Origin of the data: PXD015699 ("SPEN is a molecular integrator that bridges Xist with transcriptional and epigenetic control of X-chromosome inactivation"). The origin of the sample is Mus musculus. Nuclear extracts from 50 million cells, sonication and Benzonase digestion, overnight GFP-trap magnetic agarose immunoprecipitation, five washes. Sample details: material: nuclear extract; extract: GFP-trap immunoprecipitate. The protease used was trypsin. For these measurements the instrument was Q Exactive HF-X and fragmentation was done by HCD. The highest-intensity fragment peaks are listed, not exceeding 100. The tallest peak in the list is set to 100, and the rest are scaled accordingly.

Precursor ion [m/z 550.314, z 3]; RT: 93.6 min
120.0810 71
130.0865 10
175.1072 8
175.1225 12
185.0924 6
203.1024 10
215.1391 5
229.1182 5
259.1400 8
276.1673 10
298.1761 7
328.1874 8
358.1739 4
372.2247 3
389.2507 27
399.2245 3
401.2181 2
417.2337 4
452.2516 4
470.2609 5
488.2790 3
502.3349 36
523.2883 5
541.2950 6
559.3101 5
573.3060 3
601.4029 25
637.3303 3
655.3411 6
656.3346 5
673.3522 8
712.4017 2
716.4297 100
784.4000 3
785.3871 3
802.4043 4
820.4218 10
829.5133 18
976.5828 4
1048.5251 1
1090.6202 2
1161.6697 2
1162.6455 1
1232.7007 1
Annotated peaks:
m/z 276.17: y2
m/z 389.25: y3
m/z 502.33: y4
m/z 601.40: y5
m/z 716.43: y6
m/z 829.51: y7
m/z 976.58: y8
m/z 1090.62: y9
m/z 1161.67: y10
m/z 1232.70: y11
m/z 203.10: b2
m/z 417.23: b4
m/z 559.31: b6
m/z 673.35: b7
m/z 820.42: b8
m/z 1048.53: b10
m/z 259.14: y2-NH3
m/z 372.22: y3-NH3
m/z 185.09: b2-H2O
m/z 298.18: b3-H2O
m/z 399.22: b4-H2O
m/z 470.26: b5-H2O
m/z 541.30: b6-H2O
m/z 655.34: b7-H2O
m/z 802.40: b8-H2O
m/z 175.11: a2
m/z 215.14: int TI
m/z 229.12: int ID
m/z 328.19: int IDV
m/z 358.17: int TAAN
m/z 120.08: imm F
Interpretation: TTITAANFIDVIITR
Confidence: near certain
Share of listed intensity explained: 88%
Cleavages seen: 11 of 14
Order taken from the database: I3-T4, T14-R15